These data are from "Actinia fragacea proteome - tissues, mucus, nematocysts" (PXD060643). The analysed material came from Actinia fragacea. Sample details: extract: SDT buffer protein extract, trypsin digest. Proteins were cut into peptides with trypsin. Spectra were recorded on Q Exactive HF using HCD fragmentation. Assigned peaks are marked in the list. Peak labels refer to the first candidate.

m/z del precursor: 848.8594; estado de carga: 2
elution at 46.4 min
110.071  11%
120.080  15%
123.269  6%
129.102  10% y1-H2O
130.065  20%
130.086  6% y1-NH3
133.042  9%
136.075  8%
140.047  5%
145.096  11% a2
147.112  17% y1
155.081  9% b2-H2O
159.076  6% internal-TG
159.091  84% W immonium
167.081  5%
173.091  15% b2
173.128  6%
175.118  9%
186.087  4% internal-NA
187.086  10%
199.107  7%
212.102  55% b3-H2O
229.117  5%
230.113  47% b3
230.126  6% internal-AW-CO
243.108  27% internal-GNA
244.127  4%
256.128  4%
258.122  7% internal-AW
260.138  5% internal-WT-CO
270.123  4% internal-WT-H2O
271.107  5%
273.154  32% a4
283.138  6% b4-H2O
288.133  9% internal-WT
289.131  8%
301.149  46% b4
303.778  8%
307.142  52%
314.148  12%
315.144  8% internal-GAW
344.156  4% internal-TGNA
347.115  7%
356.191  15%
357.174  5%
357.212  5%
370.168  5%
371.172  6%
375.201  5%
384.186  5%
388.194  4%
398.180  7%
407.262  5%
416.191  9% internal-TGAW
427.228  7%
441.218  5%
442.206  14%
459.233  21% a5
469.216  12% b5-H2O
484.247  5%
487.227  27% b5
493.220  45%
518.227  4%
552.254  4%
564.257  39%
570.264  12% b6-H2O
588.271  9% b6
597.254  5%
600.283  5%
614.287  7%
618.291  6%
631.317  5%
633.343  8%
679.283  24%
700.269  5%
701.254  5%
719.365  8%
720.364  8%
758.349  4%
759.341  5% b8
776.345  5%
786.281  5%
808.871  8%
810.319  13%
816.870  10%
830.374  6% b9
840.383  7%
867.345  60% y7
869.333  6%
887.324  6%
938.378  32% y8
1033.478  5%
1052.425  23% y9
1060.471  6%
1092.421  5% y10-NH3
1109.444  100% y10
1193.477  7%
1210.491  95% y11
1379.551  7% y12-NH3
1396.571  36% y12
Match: ATGAWTGNANMDAWCK
Confidence in the match: firm